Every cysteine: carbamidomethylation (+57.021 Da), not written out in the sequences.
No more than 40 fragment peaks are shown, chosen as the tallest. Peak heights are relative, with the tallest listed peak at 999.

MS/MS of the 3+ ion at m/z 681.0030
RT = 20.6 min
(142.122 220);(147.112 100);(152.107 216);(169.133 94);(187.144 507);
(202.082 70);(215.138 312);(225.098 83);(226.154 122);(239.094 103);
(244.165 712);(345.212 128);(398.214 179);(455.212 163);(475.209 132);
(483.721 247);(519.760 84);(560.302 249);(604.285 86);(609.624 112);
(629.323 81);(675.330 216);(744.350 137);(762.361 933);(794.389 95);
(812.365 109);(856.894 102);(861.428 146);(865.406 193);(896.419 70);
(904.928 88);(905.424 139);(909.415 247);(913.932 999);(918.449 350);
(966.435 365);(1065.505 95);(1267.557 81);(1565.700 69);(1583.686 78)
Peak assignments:
* 147.112 = y1
* 187.144 = a2
* 215.138 = b2
* 226.154 = y2-H2O
* 244.165 = y2
* 345.212 = y3
* 398.214 = internal PGSR
* 560.302 = y5
* 609.624 = y18³⁺
* 675.330 = y6
* 744.350 = y7-H2O
* 762.361 = y7
* 856.894 = y17-NH3²⁺
* 861.428 = y8
* 865.406 = y17²⁺
* 904.928 = y18-H2O²⁺
* 905.424 = y18-NH3²⁺
* 913.932 = y18²⁺
* 918.449 = y9
Likeliest peptide: LTPGSRPANNDGVSDSQTPK
Match confidence: very strong
Molecular formula: C83H137N27O33
Calculated mass: 2039.9872 Da
Share of listed intensity explained: 67%
Bonds covered: 10 of 19
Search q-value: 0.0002
Source protein: Poly [ADP-ribose] polymerase (LOC115581324, A0A671UDR1)
Species: Sparus aurata
Measured neutral mass: 2039.987 Da
Order not fixed by the main ion series: L1-T2, G4-D11, S16-Q17

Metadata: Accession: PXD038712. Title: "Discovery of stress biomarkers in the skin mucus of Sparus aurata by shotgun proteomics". Source species: Sparus aurata. Sample details: material: skin mucus; treatment: hypoxia. The enzyme used for digestion was trypsin. Instrument = Q Exactive.